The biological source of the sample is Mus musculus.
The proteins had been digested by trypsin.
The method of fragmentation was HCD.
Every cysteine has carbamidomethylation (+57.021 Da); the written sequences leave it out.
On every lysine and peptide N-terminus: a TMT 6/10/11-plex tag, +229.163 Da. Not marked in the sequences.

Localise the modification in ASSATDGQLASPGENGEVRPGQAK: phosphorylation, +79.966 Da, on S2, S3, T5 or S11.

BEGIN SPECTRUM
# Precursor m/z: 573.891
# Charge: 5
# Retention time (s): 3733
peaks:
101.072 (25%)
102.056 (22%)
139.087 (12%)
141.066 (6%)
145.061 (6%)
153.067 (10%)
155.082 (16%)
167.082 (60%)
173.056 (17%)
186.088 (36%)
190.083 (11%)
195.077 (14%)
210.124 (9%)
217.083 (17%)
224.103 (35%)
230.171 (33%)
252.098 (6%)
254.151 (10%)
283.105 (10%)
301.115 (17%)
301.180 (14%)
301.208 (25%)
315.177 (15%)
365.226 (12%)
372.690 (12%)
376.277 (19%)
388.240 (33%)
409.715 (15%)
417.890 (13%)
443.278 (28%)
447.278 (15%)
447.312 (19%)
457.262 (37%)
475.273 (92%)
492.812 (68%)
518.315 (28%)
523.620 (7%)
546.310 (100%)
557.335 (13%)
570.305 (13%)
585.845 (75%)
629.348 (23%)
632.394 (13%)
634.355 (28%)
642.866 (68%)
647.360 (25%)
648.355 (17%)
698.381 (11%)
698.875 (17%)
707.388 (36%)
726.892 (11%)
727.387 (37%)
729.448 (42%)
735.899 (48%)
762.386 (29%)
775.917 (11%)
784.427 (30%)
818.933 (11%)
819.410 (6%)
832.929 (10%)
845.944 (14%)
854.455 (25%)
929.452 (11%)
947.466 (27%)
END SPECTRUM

There is a fit between b5 at 647.360, b6 at 762.386 and b8 at 947.466 and S11, and none between b5 at 647.360, b6 at 762.386 and b8 at 947.466 and T5. Take b3 at 475.273, b4 at 546.310 and b6 at 762.386: this evidence fits S11 and not S3. Modification at S11 explains b2 at 388.240, b3 at 475.273 and b4 at 546.310; modification at S2 does not. The peptide is ASSATDGQLAS(+79.97)PGENGEVRPGQAK, with the modification on S11.

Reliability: 99%
Marked peaks:
101.072	imm Q
102.056	imm E
145.061	int DG-CO
155.082	int PG
173.056	int DG
186.088	int GQ
217.083	int TD
230.171	cleaved tag
301.115	int DGQ
301.208	b1
365.226	y5^2
376.277	y1
388.240	b2
443.278	y6^2
447.278	a3
447.312	y2
457.262	b3-H2O
475.273	b3
492.812	y7^2
518.315	a4
546.310	b4
557.335	y8^2
585.845	y9^2
629.348	b5-H2O
632.394	y4
634.355	y10-NH3^2
642.866	y10^2
647.360	b5
698.381	y11-H2O^2
698.875	y11-NH3^2
707.388	y11^2
726.892	y12-H2O^2
727.387	y12-NH3^2
729.448	y5
735.899	y12^2
762.386	b6
775.917	y13-NH3^2
784.427	y13^2
818.933	y14-H3PO4^2
819.410	b7
854.455	y15-H3PO4^2
929.452	b8-H2O
947.466	b8